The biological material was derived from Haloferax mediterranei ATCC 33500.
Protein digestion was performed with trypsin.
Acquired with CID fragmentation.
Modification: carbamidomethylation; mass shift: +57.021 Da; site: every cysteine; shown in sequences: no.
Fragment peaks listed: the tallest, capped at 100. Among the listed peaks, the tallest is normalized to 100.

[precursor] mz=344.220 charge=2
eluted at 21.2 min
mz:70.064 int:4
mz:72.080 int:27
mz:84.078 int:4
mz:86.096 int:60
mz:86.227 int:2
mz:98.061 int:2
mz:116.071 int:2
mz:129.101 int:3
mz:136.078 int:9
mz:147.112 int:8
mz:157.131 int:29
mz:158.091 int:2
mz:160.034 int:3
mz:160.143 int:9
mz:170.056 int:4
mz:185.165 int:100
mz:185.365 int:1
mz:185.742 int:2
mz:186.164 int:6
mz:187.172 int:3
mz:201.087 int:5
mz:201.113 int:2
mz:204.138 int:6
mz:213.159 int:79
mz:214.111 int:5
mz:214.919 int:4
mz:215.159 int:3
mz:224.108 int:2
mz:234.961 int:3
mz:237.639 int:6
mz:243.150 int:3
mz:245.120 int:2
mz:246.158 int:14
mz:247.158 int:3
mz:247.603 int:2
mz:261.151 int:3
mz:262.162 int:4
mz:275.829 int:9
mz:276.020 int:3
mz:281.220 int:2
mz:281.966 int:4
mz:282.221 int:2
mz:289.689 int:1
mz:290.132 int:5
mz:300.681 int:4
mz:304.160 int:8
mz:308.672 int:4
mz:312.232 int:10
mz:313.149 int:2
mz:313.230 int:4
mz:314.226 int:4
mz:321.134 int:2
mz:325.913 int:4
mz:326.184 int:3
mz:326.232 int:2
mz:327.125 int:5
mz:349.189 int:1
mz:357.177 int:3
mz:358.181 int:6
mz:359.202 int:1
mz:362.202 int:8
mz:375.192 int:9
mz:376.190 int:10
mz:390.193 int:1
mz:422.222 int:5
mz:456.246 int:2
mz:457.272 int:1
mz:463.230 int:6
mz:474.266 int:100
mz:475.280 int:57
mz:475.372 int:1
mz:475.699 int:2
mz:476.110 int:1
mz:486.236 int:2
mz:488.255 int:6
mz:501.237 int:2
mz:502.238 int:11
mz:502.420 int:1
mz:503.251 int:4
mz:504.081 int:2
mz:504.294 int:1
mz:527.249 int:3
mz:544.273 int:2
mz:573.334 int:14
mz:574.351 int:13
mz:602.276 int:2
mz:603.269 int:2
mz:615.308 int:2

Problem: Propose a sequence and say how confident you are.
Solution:
1) IVITGGK: probable

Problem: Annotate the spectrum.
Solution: 147.112 is y1, 204.138 is y2, 261.151 is y3, 362.202 is y4, 475.280 is y5, 574.351 is y6, 213.159 is b2, 129.101 is y1-H2O, 457.272 is y5-H2O, 185.165 is a2, 72.080 is imm(V), 86.096 is imm(L/I)

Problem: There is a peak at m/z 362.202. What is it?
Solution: The peak at m/z 362.202 is y4: the last 4 residues (TGGK), charge 1+.

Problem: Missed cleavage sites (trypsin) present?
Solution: None present.